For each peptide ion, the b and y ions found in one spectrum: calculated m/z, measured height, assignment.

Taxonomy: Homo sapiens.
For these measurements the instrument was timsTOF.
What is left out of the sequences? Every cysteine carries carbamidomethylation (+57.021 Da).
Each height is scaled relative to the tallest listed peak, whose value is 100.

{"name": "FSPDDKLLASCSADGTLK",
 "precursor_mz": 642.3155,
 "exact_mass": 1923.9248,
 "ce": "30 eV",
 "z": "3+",
 "data": [[235.108,55,"b2"],[361.245,56,"y3"],[402.200,28,"b7^2"],[418.266,41,"y4"],[469.716,40,"y9^2"],[505.235,100,"y10^2"],[533.293,52,"y5"],[562.214,46,"b5"],[604.330,27,"y6"],[617.792,70,"b11^2"],[682.366,74,"y13^2"],[691.362,69,"y7"],[739.880,66,"y14^2"],[797.393,48,"y15^2"],[845.919,60,"y16^2"],[851.393,87,"y8"],[889.435,38,"y17^2"],[889.917,24,"b17^2"],[938.425,29,"y9"],[1122.546,20,"y11"]]}

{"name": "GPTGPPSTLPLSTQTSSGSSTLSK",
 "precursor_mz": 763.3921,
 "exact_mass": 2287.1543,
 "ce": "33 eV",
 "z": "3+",
 "data": [[410.203,88,"b5"],[427.217,60,"y9^2"],[448.277,35,"y4"],[477.741,62,"y10^2"],[535.309,24,"y5"],[541.770,67,"y11^2"],[592.294,58,"y12^2"],[622.341,17,"y6"],[679.362,64,"y7"],[692.352,31,"y14^2"],[695.336,25,"b8"],[740.878,22,"y15^2"],[766.394,20,"y8"],[797.420,43,"y16^2"],[808.420,58,"b9"],[853.426,12,"y9"],[905.473,23,"b10"],[954.474,100,"y10"],[1018.557,30,"b11"],[1082.532,38,"y11"],[1105.589,17,"b12"],[1183.580,35,"y12"],[1206.636,9,"b13"],[1270.612,26,"y13"],[1334.695,26,"b14"]]}

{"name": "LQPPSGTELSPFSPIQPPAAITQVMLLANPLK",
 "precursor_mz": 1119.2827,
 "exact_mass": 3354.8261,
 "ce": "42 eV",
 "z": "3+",
 "data": [[339.203,57,"b3"],[436.255,28,"b4"],[471.293,100,"y4"],[523.287,56,"b5"],[542.330,41,"y5"],[655.414,38,"y6"],[838.992,56,"y16^2"],[903.021,42,"y17^2"],[923.483,26,"b9"],[959.563,58,"y18^2"],[1010.515,22,"b10"],[1051.606,30,"y20^2"],[1254.636,32,"b12"],[1340.797,54,"y12"],[1341.668,50,"b13"],[1676.977,19,"y16"],[1679.864,44,"b16"]]}

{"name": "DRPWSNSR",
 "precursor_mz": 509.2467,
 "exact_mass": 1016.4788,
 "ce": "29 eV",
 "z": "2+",
 "data": [[262.151,58,"y2"],[272.135,82,"b2"],[463.226,68,"y4"],[555.267,100,"b4"],[642.299,35,"b5"],[649.305,26,"y5"],[746.358,55,"y6"],[756.342,71,"b6"],[843.374,40,"b7"]]}

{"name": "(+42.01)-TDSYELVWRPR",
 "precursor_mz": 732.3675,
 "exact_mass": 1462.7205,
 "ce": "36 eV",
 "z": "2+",
 "data": [[346.124,84,"b3"],[509.188,61,"b4"],[614.352,69,"y4"],[638.230,59,"b5"],[713.421,80,"y5"],[751.314,98,"b6"],[826.505,100,"y6"],[955.547,41,"y7"],[1289.616,42,"b10"]]}